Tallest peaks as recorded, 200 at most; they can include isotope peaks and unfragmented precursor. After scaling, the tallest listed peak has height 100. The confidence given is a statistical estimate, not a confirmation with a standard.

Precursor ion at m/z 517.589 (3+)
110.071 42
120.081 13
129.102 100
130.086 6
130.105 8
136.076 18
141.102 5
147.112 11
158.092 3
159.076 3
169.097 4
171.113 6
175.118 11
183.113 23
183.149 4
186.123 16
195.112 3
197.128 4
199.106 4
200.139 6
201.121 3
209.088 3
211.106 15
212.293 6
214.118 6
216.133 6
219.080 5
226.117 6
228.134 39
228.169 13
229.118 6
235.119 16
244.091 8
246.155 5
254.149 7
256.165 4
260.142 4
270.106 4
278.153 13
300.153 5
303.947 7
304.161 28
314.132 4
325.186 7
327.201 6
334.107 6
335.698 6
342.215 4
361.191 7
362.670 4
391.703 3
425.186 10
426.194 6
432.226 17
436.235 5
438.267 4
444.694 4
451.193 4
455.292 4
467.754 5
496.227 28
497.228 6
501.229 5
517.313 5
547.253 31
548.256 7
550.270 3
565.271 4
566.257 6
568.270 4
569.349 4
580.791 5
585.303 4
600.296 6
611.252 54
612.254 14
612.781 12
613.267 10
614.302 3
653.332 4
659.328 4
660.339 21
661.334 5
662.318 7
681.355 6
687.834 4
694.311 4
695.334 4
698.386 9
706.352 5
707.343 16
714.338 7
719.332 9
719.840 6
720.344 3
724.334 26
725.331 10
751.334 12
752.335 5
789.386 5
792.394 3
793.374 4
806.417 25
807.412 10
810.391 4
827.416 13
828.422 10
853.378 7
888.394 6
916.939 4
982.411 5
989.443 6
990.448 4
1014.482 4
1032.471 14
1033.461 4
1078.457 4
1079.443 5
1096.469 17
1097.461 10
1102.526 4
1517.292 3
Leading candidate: LNVKNEELDAM[Oxidation]MK, probability 0.98
Chemical formula: C64H111N17O23S2
Monoisotopic mass: 1549.7480 Da
Share of listed intensity explained: 52%
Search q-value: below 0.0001
Order not shown by the fragments: none
Identified fragments: 129.102 -> y(1)-H2O, 130.086 -> y(1)-NH3, 130.105 -> y(1)-H2O M+1, 147.112 -> y(1), 200.139 -> a(2), 211.106 -> b(2)-NH3, 228.134 -> b(2), 260.142 -> y(2)-H2O, 278.153 -> y(2), 300.153 -> int(LDA), 327.201 -> b(3), 334.107 -> int(DAM[Oxidation]), 342.215 -> int(NVK), 361.191 -> y(3)-CH4SO, 362.670 -> y(6)^2, 425.186 -> y(3), 426.194 -> y(3) M+1, 432.226 -> y(4)-CH4SO, 438.267 -> b(4)-NH3, 455.292 -> b(4), 496.227 -> y(4), 497.228 -> y(4) M+1, 501.229 -> int(KNEE), 547.253 -> y(5)-CH4SO, 548.256 -> y(5)-CH4SO M+1, 611.252 -> y(5), 612.254 -> y(5) M+1, 612.781 -> y(10)^2, 660.339 -> y(6)-CH4SO, 662.318 -> y(11)^2, 681.355 -> b(6)-NH3, 694.311 -> b(12)-NH3^2, 698.386 -> b(6), 719.332 -> y(12)^2, 719.840 -> y(12)^2 M+1, 720.344 -> y(12)^2 M+2, 724.334 -> y(6), 725.331 -> y(6) M+1, 810.391 -> b(7)-NH3, 827.416 -> b(7), 828.422 -> b(7) M+1, 853.378 -> y(7), 982.411 -> y(8), 1078.457 -> y(9)-H2O, 1079.443 -> y(9)-NH3, 1096.469 -> y(9)

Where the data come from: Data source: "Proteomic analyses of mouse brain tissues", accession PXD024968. The analysed material came from Mus musculus. Enzyme used for proteolysis: trypsin. Instrument used: Q Exactive HF. Fragmentation used: HCD.